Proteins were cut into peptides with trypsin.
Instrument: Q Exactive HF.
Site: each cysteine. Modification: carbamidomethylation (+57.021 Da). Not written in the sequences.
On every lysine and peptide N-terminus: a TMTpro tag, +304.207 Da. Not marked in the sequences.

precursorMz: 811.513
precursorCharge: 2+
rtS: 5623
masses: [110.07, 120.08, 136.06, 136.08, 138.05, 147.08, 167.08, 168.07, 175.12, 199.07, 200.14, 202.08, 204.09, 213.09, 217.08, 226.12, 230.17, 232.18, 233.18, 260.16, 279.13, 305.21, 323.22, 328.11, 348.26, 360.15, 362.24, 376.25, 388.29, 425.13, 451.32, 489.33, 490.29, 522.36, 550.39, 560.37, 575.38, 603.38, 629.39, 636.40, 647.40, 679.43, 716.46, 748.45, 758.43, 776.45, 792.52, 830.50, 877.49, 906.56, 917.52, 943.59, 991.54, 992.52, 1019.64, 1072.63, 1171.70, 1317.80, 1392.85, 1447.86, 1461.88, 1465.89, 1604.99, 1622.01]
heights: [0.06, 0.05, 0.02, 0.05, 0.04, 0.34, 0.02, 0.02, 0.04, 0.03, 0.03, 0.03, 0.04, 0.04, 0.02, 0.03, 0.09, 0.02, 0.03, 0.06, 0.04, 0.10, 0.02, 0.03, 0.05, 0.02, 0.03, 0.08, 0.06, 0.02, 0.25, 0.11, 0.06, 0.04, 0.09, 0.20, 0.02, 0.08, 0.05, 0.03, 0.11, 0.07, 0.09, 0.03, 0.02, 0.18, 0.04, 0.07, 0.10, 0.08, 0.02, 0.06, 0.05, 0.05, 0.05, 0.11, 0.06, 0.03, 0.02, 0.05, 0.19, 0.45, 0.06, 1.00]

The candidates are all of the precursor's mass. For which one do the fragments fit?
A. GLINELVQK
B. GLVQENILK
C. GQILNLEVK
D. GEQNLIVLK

Option C, GQILNLEVK. Matched b and y ions per candidate: 3 for A, 3 for B, 14 for C and 3 for D.

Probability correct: 99%
Peak labels:
mz,ion
451.32,y1
550.39,y2
679.43,y3
792.52,y4
906.56,y5
1019.64,y6
362.24,b1
490.29,b2
603.38,b3
716.46,b4
830.50,b5
943.59,b6
1072.63,b7
1171.70,b8
575.38,a3
1622.01,p
305.21,whole tag